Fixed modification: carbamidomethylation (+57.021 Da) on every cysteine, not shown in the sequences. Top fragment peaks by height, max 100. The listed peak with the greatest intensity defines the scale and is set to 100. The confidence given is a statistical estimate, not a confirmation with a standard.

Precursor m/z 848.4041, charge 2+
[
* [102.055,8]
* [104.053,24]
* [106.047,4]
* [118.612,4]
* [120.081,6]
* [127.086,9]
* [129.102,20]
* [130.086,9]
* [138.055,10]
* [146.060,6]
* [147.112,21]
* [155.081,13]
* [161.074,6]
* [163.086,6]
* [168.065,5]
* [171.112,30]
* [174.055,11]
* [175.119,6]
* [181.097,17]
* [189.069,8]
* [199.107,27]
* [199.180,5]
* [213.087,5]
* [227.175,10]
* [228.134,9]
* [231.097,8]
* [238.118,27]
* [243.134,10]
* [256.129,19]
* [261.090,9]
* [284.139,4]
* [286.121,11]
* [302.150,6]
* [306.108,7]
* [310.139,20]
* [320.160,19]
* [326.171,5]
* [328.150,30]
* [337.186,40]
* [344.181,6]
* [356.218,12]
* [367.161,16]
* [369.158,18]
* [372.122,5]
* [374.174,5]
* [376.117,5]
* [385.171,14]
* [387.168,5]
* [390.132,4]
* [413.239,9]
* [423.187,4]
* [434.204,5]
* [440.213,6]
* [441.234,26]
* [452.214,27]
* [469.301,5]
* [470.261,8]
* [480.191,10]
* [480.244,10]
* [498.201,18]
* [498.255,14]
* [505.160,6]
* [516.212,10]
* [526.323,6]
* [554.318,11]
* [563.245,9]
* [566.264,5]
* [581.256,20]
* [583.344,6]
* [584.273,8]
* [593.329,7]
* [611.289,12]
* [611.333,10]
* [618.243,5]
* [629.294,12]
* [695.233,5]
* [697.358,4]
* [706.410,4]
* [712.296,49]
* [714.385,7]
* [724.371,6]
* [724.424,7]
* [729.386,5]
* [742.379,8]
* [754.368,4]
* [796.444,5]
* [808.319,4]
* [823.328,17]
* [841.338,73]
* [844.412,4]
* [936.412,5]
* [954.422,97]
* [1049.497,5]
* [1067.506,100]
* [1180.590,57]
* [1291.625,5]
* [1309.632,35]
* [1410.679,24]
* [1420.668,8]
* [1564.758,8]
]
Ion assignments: y1 +K = 147.112, y2 +W[+3.9949] = 337.186, y3 +D = 452.214, y4 +E = 581.256, y5 +M = 712.296, y6 +E = 841.338, y7 +I = 954.422, y8 +L = 1067.506, y9 +L = 1180.590, y10 +E = 1309.632, y11 +T = 1410.679, y12++ +P = 754.368, y13 +G = 1564.758, b2 +MG = 189.069, b3 +P = 286.121, b4 +T = 387.168, b5 +E = 516.212, b6 +L = 629.294, b7 +L = 742.379, y1-H2O = 129.102, y1-NH3 = 130.086, y2-NH3 = 320.160, y3-H2O = 434.204, y4-H2O = 563.245, y6-H2O = 823.328, y7-H2O = 936.412, y8-H2O = 1049.497, y10-H2O = 1291.625, b4-H2O = 369.158, b5-H2O = 498.201, b6-H2O = 611.289, b7-H2O = 724.371, a2 = 161.074, a7 = 714.385, internal-GP-CO = 127.086, internal-GP = 155.081, internal-PT-CO = 171.112, internal-PT-H2O = 181.097, internal-PT = 199.107, internal-LL-CO = 199.180, internal-TE-H2O = 213.087, internal-LL = 227.175, internal-TE = 231.097, internal-GPT-H2O = 238.118, internal-EL = 243.134, internal-GPT = 256.129, internal-EM = 261.090, internal-DW[+3.9949] = 306.108, internal-PTE-H2O = 310.139, internal-TEL-H2O = 326.171, internal-PTE = 328.150, internal-TEL = 344.181, internal-ELL = 356.218, internal-EME-H2O = 372.122, internal-IEM = 374.174, internal-MED = 376.117, internal-GPTE = 385.171, internal-EME = 390.132, internal-PTEL = 441.234, internal-ELLI = 469.301, internal-EMED = 505.160, internal-PTELL = 554.318, Imm-E = 102.055, Imm-M = 104.053
Assignment: MGPTELLIEMEDW[+3.9949]K 90%
PTMs: oxidation to kynurenine on W13
Formula: C74H118N16O25S2
Monoisotopic mass: 1694.7895 Da
Mass error: +2.4 ppm
Taxon: Mus musculus

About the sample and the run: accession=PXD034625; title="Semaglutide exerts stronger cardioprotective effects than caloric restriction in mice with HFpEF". Sample: Mus musculus. Conditions of this sample: material: blood plasma. Digestion enzyme: trypsin. Which fragmentation method? HCD.